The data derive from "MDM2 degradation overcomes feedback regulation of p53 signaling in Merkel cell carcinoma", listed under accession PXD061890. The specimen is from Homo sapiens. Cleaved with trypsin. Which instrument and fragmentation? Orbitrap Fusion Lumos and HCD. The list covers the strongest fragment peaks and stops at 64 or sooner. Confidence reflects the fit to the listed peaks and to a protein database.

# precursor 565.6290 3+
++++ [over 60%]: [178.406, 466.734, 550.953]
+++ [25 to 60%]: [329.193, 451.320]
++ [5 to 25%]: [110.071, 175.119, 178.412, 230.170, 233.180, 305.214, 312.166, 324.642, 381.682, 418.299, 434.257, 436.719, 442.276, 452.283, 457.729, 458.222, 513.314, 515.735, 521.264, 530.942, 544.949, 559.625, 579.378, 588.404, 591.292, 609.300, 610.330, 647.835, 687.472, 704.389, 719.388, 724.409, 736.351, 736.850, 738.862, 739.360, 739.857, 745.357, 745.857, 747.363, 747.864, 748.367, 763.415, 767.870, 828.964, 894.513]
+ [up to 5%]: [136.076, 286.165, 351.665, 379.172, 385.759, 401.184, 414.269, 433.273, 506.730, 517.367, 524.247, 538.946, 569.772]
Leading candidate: [TMTpro]-ETIDAVPNAIPGR plus a calcium ion in place of two protons (+37.947 Da), site not determined
ID confidence: fairly high
Other candidates: none in contention
Fragment matches: [(175.119, "y_1"), (305.214, "intact tag"), (312.166, "y_3-NH3"), (329.193, "y_3"), (434.257, "b_1"), (442.276, "y_4"), (513.314, "y_5"), (515.735, "y_10-NH3^2+"), (524.247, "y_10^2+"), (559.625, "p-H2O^3+"), (610.330, "y_6-NH3"), (724.409, "y_7"), (894.513, "y_9")]